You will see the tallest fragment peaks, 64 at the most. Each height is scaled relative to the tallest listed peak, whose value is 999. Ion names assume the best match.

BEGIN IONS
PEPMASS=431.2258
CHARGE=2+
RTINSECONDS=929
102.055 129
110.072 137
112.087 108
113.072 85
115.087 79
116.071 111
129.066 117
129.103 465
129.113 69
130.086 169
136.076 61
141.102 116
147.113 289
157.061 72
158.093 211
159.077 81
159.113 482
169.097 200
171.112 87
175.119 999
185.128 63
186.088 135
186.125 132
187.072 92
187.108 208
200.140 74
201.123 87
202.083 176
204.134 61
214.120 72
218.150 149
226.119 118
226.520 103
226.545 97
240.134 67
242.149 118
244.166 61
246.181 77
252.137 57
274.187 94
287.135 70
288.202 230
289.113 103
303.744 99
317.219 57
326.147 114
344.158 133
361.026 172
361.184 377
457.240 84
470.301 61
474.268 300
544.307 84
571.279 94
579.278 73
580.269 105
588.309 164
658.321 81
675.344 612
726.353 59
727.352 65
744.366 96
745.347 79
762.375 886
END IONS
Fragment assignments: 175.12 y(1), 361.18 y(3), 474.27 y(4), 588.31 y(5), 675.34 y(6), 762.38 y(7), 187.11 b(2), 158.09 y(1)-17, 287.14 y(2)-17, 344.16 y(3)-17, 457.24 y(4)-17, 571.28 y(5)-17, 658.32 y(6)-17, 744.37 y(7)-18, 745.35 y(7)-17, 169.10 b(2)-18, 159.11 a(2), 159.08 internal GE-28, 171.11 internal LG, 187.07 internal GE, 202.08 internal SN, 289.11 internal SSN, 102.06 E immonium, 112.09 R-17 immonium, 129.11 R immonium
Shortlist: {"VSSNLGER": "99%"}
Formula: C34H60N12O14
Calculated mass: 860.4352 Da
Precursor mass error: +2.1 ppm
Intensity explained: 57%
Backbone bonds with an ion: 6 of 7
Measured neutral mass: 860.437 Da
Residues whose order the peaks leave open: G6-E7

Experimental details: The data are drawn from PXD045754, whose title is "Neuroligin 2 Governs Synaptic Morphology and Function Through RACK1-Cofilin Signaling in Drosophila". The sample was prepared from Drosophila melanogaster. Sample conditions: extract: affinity pull-down. Enzyme used for proteolysis: trypsin. The instrument was Q Exactive, and the fragmentation method was HCD.